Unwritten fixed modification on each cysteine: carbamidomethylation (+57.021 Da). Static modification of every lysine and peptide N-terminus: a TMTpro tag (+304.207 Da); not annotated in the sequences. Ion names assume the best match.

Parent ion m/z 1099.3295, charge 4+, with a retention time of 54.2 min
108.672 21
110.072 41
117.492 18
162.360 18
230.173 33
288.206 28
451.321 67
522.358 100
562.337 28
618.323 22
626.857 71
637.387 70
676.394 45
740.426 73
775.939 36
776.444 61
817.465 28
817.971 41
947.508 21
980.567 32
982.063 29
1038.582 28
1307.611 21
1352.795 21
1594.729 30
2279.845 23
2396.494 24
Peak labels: 451.321: y1+, 522.358: y2+, 562.337: b4++, 626.857: b5++, 676.394: b6++, 740.426: b7++, 775.939: b8++, 817.465: b9-H2O++, 110.072: imm. H, 776.444: b8++ M+1, 817.971: b9-H2O++ M+1
Rank 1: KEEQEVQATLESEEVDLNAGLHGNWTLENAK (confidence 90%)
Modified residues: only the fixed ones
Molecular formula: C172[13C]21H308N44[15N]6O65
Calculated mass: 4393.2859 Da
Precursor mass error: +0.7 ppm
Share of listed intensity explained: 57%
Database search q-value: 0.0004
Measured neutral mass: 4393.289 Da

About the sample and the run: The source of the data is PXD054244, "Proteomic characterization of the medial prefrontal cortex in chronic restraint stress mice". In terms of species, the sample is from Mus musculus. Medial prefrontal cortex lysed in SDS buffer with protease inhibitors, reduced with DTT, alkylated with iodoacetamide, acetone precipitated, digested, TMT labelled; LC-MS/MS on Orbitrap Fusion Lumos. Sample details: material: medial prefrontal cortex. Digestion protease: trypsin. The instrument was Orbitrap Fusion Lumos.